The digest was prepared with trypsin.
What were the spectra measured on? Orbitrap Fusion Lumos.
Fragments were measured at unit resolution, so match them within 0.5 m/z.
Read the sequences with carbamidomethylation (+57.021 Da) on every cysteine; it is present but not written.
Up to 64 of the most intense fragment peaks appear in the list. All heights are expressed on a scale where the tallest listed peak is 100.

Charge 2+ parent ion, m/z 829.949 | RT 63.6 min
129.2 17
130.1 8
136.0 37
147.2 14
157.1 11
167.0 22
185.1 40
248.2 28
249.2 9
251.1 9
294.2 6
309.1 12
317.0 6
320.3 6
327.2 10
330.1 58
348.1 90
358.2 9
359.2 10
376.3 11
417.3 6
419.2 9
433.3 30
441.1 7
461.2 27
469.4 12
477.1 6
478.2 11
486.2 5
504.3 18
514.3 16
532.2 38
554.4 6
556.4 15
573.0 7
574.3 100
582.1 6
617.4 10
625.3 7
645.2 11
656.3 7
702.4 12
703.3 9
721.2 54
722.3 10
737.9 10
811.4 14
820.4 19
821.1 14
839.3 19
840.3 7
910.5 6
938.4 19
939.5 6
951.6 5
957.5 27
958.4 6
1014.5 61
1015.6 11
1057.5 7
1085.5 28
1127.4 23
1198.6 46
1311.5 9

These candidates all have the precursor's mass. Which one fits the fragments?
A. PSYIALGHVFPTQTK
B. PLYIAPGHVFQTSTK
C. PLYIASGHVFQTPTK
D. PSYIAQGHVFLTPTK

A. Ion types: b and y; matched: 24 for A, 2 for B, 13 for C and 12 for D.

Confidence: 0.99
Peak labels:
136.0	imm(Y)
147.2	y1
157.1	a2
167.0	b2-H2O
185.1	b2
248.2	y2
330.1	b3-H2O
348.1	b3
358.2	y3-H2O
359.2	y3-NH3
376.3	y3
433.3	a4
461.2	b4
477.1	y4
504.3	a5
514.3	b5-H2O
532.2	b5
574.3	y5
617.4	a6
645.2	b6
656.3	y12^2
702.4	b7
721.2	y6
722.3	y6 13C
737.9	y13^2
811.4	a8
820.4	y7
821.1	prec-H2O^2
839.3	b8
840.3	b8 13C
910.5	a9
938.4	b9
957.5	y8
958.4	y8 13C
1014.5	y9
1015.6	y9 13C
1057.5	a10
1085.5	b10
1127.4	y10
1198.6	y11